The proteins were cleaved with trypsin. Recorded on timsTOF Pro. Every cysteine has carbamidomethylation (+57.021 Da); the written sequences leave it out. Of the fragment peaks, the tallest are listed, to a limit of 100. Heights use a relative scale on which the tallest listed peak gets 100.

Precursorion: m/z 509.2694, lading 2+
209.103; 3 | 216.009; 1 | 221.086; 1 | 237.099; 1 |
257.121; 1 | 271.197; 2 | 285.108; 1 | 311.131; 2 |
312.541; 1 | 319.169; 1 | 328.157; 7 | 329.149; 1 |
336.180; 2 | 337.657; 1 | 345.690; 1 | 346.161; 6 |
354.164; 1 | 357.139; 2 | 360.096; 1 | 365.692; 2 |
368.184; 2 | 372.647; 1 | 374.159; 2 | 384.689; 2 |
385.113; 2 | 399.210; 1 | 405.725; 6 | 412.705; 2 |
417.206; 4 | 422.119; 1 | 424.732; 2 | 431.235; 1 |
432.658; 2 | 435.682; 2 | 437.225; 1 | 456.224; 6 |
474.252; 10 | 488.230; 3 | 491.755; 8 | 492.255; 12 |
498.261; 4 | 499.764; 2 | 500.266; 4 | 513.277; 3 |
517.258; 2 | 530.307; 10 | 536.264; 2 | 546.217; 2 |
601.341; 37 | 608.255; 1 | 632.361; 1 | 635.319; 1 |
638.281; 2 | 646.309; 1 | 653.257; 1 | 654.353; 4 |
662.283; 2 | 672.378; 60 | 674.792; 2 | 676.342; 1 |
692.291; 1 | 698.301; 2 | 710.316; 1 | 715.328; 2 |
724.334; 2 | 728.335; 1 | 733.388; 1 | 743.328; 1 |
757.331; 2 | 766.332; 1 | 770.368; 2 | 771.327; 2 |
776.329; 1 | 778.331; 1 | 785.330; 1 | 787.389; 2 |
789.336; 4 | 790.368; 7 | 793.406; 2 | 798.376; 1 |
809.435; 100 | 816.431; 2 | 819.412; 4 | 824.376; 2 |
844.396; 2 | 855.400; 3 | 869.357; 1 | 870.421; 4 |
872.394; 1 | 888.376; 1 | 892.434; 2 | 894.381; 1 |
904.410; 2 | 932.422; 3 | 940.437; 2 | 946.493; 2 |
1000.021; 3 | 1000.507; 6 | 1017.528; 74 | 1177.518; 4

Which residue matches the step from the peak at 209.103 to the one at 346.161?
gap=137.058; residue=histidine (H); residue mass=137.059

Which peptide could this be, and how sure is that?
AHHAAGQAVR (very high, 99%)

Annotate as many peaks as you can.
m/z 209.103: b2
m/z 346.161: b3
m/z 488.230: b5
m/z 500.266: precursor-H2O++
m/z 513.277: y5-NH3
m/z 530.307: y5
m/z 601.341: y6
m/z 672.378: y7
m/z 809.435: y8
m/z 946.493: y9
m/z 1017.528: precursor